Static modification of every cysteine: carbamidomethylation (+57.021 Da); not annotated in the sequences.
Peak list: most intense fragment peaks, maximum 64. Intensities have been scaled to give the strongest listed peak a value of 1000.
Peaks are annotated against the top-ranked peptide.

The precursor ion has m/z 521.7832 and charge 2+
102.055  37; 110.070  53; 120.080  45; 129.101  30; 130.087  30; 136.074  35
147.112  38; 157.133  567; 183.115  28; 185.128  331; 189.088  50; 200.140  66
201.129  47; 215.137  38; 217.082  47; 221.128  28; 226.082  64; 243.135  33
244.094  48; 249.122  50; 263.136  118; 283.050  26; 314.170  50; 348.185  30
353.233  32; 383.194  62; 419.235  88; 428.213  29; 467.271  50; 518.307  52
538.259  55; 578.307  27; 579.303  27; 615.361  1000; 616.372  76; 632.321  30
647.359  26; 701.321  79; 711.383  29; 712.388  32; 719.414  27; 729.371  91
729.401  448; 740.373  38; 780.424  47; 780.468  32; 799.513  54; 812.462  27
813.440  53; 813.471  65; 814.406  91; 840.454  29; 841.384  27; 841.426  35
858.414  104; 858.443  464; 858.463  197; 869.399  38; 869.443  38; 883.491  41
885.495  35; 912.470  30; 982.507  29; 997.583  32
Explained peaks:
y2+	263.136
y3+	419.235
y4+	518.307
y5+	615.361
y6+	729.401
y7+	858.443
b2+	185.128
b3+	314.170
b4+	428.213
y7-NH3+	841.426
a2+	157.133
internal-LE-CO	215.137
internal-EN-H2O	226.082
internal-LE	243.135
internal-EN	244.094
internal-NPVR	467.271
immonium E	102.055
immonium F	120.080
Possible peptides:
- ALENPVRPF, probability 99%
Modified residues: none | Monoisotopic mass: 1041.5607 Da | Cleavage: one end was not made by the enzyme | Residues whose order the peaks leave open: A1-L2, P8-F9

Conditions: The study covers Pan troglodytes and Pongo pygmaeus. The sample: material: sperm cells. Digestion was done with trypsin. These spectra were measured on Orbitrap Fusion.